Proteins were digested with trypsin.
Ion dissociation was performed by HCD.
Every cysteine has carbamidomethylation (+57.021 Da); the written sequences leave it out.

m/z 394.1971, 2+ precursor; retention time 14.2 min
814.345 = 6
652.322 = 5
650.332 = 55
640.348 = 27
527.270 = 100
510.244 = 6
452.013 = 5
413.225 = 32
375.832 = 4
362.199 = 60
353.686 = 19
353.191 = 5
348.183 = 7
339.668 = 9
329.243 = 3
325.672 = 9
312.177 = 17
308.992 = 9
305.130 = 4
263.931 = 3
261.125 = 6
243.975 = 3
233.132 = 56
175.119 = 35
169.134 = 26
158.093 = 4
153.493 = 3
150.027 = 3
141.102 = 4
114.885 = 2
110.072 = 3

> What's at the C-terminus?
Arginine (R).

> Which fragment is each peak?
175.119 = y1, 312.177 = y2, 413.225 = y3, 527.270 = y4, 640.348 = y5, 261.125 = b2, 158.093 = y1-NH3, 510.244 = y4-NH3, 233.132 = a2, 362.199 = parent-CH4SO 2+, 110.072 = imm. H

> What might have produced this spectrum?
1. M(+15.99)LNTHR (confidence 99%)

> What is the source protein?
Synaptotagmin-17 (SYT17, Q9BSW7), residues 443 to 448.